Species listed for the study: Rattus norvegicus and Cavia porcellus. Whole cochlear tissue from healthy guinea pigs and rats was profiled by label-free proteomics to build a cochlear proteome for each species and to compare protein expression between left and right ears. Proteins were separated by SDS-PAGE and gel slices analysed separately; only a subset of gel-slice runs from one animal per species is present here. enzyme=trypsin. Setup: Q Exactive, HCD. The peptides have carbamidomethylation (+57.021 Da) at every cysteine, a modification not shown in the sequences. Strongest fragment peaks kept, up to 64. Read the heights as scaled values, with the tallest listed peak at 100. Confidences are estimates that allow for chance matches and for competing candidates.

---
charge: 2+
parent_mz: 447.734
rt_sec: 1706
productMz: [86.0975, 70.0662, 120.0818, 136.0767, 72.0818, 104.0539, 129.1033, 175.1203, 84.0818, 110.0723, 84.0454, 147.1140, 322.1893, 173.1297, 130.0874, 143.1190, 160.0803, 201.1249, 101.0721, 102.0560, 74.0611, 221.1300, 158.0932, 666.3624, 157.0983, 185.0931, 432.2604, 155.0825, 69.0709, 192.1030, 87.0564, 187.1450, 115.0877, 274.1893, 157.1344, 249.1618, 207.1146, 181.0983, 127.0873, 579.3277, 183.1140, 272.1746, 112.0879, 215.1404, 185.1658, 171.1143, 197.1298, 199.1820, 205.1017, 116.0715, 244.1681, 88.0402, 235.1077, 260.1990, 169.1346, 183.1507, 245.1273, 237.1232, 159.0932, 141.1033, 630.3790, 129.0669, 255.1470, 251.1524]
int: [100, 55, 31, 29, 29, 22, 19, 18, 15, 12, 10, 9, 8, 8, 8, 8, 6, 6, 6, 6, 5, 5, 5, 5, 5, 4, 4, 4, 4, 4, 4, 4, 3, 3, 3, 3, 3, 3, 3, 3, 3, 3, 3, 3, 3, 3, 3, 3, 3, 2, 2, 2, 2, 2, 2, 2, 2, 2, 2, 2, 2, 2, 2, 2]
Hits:
#1 MPSFGLSR	secure, 98%
Molecular formula: C39H63N11O11S; Monoisotopic mass: 893.4429 Da; From protein: Periaxin (Prx, Q63425); Protein positions: 1001-1008; Protein's organism: Rattus norvegicus; Stretches of unproven order: M1-P2, G5-S7
Fragment ions: immonium P (70.07) | immonium L/I (86.10) | immonium M (104.05) | immonium R-NH3 (112.09) | immonium F (120.08) | internal-GL-CO (143.12) | internal-PS-CO (157.10) | y1-NH3 (158.09) | internal-GL (171.11) | internal-LS-CO (173.13) | y1 (175.12) | internal-LS-H2O (183.11) | internal-PS (185.09) | internal-LS (201.12) | internal-SF-CO (207.11) | internal-SF (235.11) | y2-NH3 (245.13) | y4 (432.26) | y5 (579.33) | y6 (666.36)